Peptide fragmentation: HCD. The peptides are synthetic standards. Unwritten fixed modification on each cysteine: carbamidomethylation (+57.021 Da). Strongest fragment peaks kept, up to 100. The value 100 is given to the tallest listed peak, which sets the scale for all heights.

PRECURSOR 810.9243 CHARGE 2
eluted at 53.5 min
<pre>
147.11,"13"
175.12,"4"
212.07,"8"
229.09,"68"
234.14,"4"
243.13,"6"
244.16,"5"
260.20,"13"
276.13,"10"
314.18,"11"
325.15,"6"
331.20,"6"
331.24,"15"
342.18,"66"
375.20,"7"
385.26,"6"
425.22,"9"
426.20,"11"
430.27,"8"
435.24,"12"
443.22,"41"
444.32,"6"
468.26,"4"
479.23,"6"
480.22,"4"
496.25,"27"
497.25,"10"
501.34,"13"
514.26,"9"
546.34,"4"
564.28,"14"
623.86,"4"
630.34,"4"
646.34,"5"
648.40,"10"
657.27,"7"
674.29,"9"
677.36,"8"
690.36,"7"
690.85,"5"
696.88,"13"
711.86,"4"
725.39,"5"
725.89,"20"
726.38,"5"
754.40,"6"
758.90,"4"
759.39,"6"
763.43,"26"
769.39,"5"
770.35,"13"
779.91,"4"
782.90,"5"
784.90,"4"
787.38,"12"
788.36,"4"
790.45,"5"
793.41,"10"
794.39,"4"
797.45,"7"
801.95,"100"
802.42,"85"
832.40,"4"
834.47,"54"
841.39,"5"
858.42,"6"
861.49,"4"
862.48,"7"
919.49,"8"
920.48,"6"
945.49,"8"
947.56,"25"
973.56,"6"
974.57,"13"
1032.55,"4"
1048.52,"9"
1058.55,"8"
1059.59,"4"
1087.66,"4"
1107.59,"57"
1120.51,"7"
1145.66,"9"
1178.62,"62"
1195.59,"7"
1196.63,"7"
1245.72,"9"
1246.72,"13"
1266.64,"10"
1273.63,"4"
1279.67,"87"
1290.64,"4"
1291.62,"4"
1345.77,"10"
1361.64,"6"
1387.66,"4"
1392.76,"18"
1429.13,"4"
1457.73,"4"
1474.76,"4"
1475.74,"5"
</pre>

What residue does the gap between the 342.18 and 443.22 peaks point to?
With a residue mass of 101.05, threonine (T) matches the gap of 101.04.

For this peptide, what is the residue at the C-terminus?
That is lysine (K).

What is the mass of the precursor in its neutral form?
Computed: 1619.834 Da. Method: (m/z − 1.00728) × 2.

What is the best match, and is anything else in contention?
NNLTACIADFGLALK 0.99

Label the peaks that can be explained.
147.11 is y1 | 260.20 is y2 | 331.24 is y3 | 444.32 is y4 | 501.34 is y5 | 648.40 is y6 | 763.43 is y7 | 834.47 is y8 | 947.56 is y9 | 1107.59 is y10 | 1178.62 is y11 | 1279.67 is y12 | 1392.76 is y13 | 696.88 is y13²⁺ | 229.09 is b2 | 342.18 is b3 | 443.22 is b4 | 514.26 is b5 | 674.29 is b6 | 787.38 is b7 | 858.42 is b8 | 1120.51 is b10 | 1361.64 is b13 | 212.07 is b2-NH3 | 325.15 is b3-NH3 | 425.22 is b4-H2O | 426.20 is b4-NH3 | 496.25 is b5-H2O | 657.27 is b6-NH3 | 770.35 is b7-NH3 | 841.39 is b8-NH3 | 314.18 is a3

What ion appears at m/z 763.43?
The ion observed at m/z 763.43 is y7. It represents the last 7 residues (DFGLALK), charge 1+.

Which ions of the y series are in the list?
y1, y2, y3, y4, y5, y6, y7, y8, y9, y10, y11, y12 and y13.

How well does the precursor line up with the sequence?
m/z (calc) = 810.9243; error = 0.0 ppm.